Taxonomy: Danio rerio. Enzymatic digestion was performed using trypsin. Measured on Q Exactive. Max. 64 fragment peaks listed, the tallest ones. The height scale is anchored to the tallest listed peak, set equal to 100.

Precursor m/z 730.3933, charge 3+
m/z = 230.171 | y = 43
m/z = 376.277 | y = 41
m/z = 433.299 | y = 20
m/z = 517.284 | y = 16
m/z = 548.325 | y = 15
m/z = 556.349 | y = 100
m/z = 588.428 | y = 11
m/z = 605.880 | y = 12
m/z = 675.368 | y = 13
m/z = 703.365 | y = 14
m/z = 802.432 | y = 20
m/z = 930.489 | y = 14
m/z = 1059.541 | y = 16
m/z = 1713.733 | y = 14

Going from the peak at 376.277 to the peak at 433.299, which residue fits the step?
It works out to 57.022, which fits glycine (G) (residue mass 57.021).

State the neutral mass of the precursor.
(m/z − 1.00728) × 3 = 2188.158 Da.

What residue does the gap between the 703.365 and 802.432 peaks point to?
Peak-to-peak difference 99.067; matches valine (V), residue mass 99.068.

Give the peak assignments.
intact tag (230.171), y1 (376.277), y2 (433.299), b3 (517.284), y3 (548.325), a4 (675.368), b4 (703.365), b5 (802.432), b6 (930.489), b7 (1059.541)

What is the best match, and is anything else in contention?
(+229.16)-ASEWVQEVC(+57.02)PLLDGK(+229.16)
How sure: 0.99

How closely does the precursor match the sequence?
The m/z calculates to 730.3941, so the error is -1.1 ppm.